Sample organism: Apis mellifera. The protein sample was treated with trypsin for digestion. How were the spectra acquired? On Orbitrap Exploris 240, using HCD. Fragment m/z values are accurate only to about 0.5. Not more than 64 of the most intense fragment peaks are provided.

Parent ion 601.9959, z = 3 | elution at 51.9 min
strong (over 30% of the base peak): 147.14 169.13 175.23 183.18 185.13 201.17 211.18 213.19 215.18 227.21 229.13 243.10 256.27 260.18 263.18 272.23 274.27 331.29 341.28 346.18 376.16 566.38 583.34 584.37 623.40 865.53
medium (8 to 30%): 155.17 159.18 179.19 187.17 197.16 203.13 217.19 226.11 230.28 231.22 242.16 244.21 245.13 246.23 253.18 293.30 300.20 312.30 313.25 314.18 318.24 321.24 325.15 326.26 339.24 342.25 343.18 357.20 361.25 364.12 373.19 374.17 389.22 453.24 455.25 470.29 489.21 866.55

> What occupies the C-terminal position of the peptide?
The residue is lysine (K).

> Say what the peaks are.
147.14 [y1 +K]; 361.25 [y3 +TI]; 623.40 [y5 +FD]; 312.30 [y5 2+]; 865.53 [y7 +EI]; 159.18 [b2 +AS]; 357.20 [b4 +TP]; 470.29 [b5 +I]; 339.24 [b4-H2O]; 242.16 [b3-H2O or y2-H2O]; 260.18 [b3 or y2]; 866.55 [y7 M+1]

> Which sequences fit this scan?
ASTPIENLIEIFDTIK, near certain

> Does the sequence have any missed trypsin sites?
No missed cleavages.

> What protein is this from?
Uncharacterized protein LOC408608 (408608, A0A7M7R8W1), residues 127 to 142.